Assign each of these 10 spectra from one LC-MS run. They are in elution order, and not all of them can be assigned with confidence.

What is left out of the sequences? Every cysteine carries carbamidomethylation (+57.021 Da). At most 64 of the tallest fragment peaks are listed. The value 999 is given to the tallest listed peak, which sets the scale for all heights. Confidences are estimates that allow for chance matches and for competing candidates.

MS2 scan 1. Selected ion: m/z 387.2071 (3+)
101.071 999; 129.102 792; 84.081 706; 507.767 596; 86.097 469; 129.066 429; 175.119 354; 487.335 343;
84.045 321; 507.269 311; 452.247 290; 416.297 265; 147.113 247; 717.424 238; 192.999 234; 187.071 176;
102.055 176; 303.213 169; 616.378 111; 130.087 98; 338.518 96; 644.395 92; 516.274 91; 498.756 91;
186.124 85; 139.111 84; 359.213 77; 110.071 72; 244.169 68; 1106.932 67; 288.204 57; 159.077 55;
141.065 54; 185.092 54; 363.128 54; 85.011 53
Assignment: GAQGETEALRK 0.99
Share of listed intensity explained: 83% | Measured neutral mass: 1158.599 Da
Assignments: 84.045 imm. E-H2O, 84.081 imm. K-NH3, 86.097 imm. L/I, 101.071 a2, 102.055 imm. E, 129.066 b2, 129.102 y1-H2O, 130.087 y1-NH3, 147.113 y1, 159.077 GE-CO internal, 187.071 GE internal, 244.169 y4²⁺, 303.213 y2, 359.213 y6²⁺, 416.297 y3, 452.247 y8²⁺, 487.335 y4, 507.269 y9-H2O²⁺, 507.767 y9-NH3²⁺, 516.274 y9²⁺, 616.378 y5, 717.424 y6

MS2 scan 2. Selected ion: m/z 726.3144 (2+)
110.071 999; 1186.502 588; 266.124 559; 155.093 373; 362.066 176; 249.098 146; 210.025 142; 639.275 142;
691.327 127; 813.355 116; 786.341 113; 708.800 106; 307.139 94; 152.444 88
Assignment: HQGDEVFSGSTCK 0.90
Share of listed intensity explained: 73% | Measured neutral mass: 1450.614 Da
Assignments: 110.071 imm. H, 249.098 b2-NH3, 266.124 b2, 307.139 y2, 639.275 y6, 786.341 y7, 813.355 b7, 1186.502 y11

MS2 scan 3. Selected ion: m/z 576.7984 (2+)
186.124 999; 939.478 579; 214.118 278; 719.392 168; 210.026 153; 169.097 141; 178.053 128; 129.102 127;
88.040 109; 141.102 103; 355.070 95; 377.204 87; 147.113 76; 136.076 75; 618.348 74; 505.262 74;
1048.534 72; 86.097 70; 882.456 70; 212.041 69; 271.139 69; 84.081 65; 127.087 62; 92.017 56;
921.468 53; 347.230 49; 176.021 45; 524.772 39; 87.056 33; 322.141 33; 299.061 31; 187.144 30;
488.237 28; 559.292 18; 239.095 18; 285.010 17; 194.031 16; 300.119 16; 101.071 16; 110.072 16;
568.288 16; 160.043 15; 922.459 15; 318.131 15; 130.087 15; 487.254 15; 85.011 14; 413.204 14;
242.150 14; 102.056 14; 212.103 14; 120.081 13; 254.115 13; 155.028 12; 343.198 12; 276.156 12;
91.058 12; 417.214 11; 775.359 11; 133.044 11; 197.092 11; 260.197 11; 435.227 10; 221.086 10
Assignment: NVGYTLQTEK 0.99
Share of listed intensity explained: 68% | Measured neutral mass: 1151.582 Da
Assignments: 84.081 imm. K-NH3, 86.097 imm. L/I, 87.056 a1, 101.071 imm. Q, 102.056 imm. E, 129.102 y1-H2O, 130.087 y1-NH3, 136.076 imm. Y, 147.113 y1, 186.124 a2, 197.092 b2-NH3, 214.118 b2, 242.150 LQ internal, 254.115 b3-NH3, 271.139 b3, 276.156 y2, 322.141 GYT internal, 343.198 TLQ internal, 377.204 y3, 435.227 GYTL internal, 487.254 y4-H2O, 488.237 y4-NH3, 505.262 y4, 568.288 precursor-NH3²⁺, 618.348 y5, 719.392 y6, 882.456 y7, 921.468 y8-H2O, 922.459 y8-NH3, 939.478 y8

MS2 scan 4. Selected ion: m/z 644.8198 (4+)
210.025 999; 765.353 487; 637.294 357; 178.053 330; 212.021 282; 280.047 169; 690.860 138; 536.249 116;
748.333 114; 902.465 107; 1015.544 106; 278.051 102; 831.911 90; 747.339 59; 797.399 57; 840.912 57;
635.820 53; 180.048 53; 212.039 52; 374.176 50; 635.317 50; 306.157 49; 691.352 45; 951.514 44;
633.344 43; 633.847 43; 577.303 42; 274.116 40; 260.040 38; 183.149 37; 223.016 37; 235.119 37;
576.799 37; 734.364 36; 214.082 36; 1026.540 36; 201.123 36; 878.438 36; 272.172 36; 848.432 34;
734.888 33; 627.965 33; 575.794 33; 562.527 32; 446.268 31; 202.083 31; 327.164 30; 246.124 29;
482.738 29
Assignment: SDVKLSHLASNIDSGSSIQTTEMR 0.90
Share of listed intensity explained: 36% | Measured neutral mass: 2575.250 Da
Assignments: 306.157 y2, 374.176 y6-H2O²⁺, 536.249 y4, 576.799 b11²⁺, 577.303 b11²⁺ iso1, 633.344 b12²⁺, 633.847 b12²⁺ iso1, 637.294 y5, 690.860 b13²⁺, 734.364 b14²⁺, 747.339 y6-H2O, 748.333 y6-NH3, 765.353 y6, 797.399 b16-H2O²⁺, 840.912 b17-H2O²⁺, 878.438 y7, 951.514 b9

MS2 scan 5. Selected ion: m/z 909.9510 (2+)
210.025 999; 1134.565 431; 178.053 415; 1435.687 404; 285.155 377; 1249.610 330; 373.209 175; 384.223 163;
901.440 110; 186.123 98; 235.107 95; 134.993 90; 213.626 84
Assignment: GLNVWDGFTHRYPEK 0.90
Share of listed intensity explained: 53% | Measured neutral mass: 1817.887 Da
Assignments: 285.155 b3, 373.209 y3, 384.223 b4, 901.440 precursor-NH3²⁺, 1134.565 y9, 1249.610 y10, 1435.687 y11

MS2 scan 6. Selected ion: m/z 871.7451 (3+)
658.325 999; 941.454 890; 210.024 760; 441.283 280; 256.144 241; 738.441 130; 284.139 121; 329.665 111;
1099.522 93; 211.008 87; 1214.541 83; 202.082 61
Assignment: AQKIPEEGWTMQDGTPWPGNNTR 0.60
Measured neutral mass: 2612.213 Da
Assignments: 256.144 PW-CO internal, 284.139 PW internal, 329.665 y6²⁺, 441.283 b4, 658.325 y6, 941.454 y8, 1099.522 y10, 1214.541 y11

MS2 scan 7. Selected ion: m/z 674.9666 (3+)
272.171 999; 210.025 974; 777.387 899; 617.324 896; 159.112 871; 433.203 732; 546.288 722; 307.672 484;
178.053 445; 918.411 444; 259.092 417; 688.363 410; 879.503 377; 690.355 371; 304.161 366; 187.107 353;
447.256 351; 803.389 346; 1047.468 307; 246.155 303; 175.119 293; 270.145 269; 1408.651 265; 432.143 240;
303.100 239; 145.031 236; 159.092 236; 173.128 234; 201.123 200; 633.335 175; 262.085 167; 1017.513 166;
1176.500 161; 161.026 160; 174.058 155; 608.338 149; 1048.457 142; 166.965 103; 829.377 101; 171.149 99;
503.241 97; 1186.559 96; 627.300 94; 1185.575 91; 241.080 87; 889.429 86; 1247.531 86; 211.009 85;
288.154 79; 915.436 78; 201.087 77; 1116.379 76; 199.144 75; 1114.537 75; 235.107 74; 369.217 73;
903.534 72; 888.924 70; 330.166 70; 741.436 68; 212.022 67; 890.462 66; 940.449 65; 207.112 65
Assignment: SVTVEEMAEEDDAAIEER 0.99
Share of listed intensity explained: 40% | Measured neutral mass: 2021.878 Da
Assignments: 159.112 a2, 175.119 y1, 187.107 b2, 270.145 b3-H2O, 288.154 b3, 304.161 y2, 330.166 TVE internal, 369.217 b4-H2O, 433.203 y3, 546.288 y4, 617.324 y5, 627.300 b6-H2O, 688.363 y6, 803.389 y7, 829.377 b8-H2O, 918.411 y8, 1047.468 y9, 1176.500 y10, 1247.531 y11

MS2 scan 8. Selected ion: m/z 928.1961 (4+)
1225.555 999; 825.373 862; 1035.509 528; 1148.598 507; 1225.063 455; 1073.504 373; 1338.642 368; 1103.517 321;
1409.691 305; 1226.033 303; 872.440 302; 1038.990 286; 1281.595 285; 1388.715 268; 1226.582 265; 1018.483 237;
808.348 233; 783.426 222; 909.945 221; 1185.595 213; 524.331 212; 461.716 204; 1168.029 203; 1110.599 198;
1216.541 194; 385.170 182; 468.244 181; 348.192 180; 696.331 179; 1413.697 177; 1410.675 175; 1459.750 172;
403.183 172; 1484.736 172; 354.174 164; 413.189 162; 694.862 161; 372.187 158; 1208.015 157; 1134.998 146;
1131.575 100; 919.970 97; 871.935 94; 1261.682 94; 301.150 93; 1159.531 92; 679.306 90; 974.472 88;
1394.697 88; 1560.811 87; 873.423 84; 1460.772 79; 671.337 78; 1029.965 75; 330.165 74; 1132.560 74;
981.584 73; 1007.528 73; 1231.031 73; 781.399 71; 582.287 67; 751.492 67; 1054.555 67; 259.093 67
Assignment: PQLENNEPLLINEEEEEETAYDETEKVHIVR 0.99
Share of listed intensity explained: 56% | Measured neutral mass: 3708.755 Da
Assignments: 259.093 EE internal, 468.244 b4, 524.331 y4, 582.287 b5, 679.306 b6-NH3, 694.862 y11²⁺, 696.331 b6, 751.492 y6, 808.348 b7-NH3, 825.373 b7, 909.945 y15²⁺, 974.472 y16²⁺, 981.584 y8, 1018.483 b9-NH3, 1035.509 b9, 1038.990 y17²⁺, 1103.517 y18²⁺, 1131.575 b10-NH3, 1148.598 b10, 1159.531 y19-NH3²⁺, 1168.029 y19²⁺, 1216.541 y20-NH3²⁺, 1225.063 y20²⁺, 1225.555 y20²⁺ iso1, 1261.682 b11, 1281.595 y21²⁺, 1388.715 y11, 1459.750 y12, 1560.811 y13

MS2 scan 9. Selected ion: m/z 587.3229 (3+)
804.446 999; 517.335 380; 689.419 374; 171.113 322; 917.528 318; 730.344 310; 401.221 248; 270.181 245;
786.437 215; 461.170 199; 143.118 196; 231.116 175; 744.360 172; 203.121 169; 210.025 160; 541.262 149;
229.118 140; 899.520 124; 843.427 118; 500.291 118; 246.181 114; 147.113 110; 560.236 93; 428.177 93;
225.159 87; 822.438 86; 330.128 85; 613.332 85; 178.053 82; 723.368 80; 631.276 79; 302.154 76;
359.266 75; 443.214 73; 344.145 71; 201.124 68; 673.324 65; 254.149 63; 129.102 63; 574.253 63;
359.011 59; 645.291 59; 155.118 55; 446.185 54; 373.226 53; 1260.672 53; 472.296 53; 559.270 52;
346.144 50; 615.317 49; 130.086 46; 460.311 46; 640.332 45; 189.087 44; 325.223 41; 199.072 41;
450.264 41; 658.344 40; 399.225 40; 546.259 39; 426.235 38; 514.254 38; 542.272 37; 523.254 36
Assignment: VAVMVDDIIDTAGTIVK 0.99
Share of listed intensity explained: 75% | Measured neutral mass: 1758.947 Da
Assignments: 129.102 y1-H2O, 130.086 y1-NH3, 143.118 a2, 147.113 y1, 171.113 b2, 201.124 DI-CO internal, 203.121 VM-CO internal, 229.118 DI internal, 231.116 VM internal, 246.181 y2, 270.181 b3, 302.154 AVM internal, 330.128 VDD internal, 344.145 DDI internal, 346.144 MVD internal, 359.266 y3, 373.226 a4, 401.221 b4, 443.214 VDDI internal, 450.264 y9-H2O²⁺, 460.311 y4, 461.170 MVDD internal, 472.296 a5, 500.291 b5, 517.335 y5, 615.317 b6, 689.419 y7, 730.344 b7, 786.437 y8-H2O, 804.446 y8, 822.438 y16-NH3²⁺, 843.427 b8, 899.520 y9-H2O, 917.528 y9, 1260.672 y12

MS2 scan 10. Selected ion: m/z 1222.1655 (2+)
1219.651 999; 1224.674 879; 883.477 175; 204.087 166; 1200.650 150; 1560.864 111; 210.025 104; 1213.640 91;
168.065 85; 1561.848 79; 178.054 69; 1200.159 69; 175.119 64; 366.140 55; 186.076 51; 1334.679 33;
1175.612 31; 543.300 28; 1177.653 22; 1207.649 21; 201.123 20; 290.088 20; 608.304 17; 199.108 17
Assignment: TLFHRLDLIDPYTCTPLIVR 0.60
Measured neutral mass: 2442.316 Da
Assignments: 175.119 y1, 199.108 TP internal, 883.477 b7, 1207.649 b10-NH3, 1213.640 precursor-NH3²⁺, 1219.651 y10, 1224.674 b10, 1334.679 y11

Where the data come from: The material is from Arabidopsis thaliana. Sample conditions: strain: Col-0; material: flower buds. Protease used: trypsin. Tandem mass spectra were obtained on Q Exactive.